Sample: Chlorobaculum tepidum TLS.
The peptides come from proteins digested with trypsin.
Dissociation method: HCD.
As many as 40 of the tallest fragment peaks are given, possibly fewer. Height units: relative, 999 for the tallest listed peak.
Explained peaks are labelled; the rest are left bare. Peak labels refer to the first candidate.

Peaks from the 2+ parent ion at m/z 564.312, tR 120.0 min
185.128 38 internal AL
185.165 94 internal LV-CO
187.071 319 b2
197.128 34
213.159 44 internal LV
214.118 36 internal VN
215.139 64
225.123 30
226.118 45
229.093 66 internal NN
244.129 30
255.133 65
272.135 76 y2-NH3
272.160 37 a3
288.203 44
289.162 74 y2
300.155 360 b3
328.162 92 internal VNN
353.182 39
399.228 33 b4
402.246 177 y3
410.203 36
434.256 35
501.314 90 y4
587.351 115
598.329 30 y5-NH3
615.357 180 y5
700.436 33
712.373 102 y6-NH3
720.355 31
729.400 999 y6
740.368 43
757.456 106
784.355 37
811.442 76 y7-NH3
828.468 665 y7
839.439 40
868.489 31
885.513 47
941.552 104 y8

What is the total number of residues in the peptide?
10 residues.

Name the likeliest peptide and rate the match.
DALVNNVINR (prob. 99%)

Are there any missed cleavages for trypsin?
No missed sites.

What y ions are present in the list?
y2, y3, y4, y5, y6, y7 and y8.

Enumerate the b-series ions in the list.
b2, b3 and b4.

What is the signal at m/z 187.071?
The peak at m/z 187.071 belongs to b2, i.e. the first 2 residues (DA), charge 1+.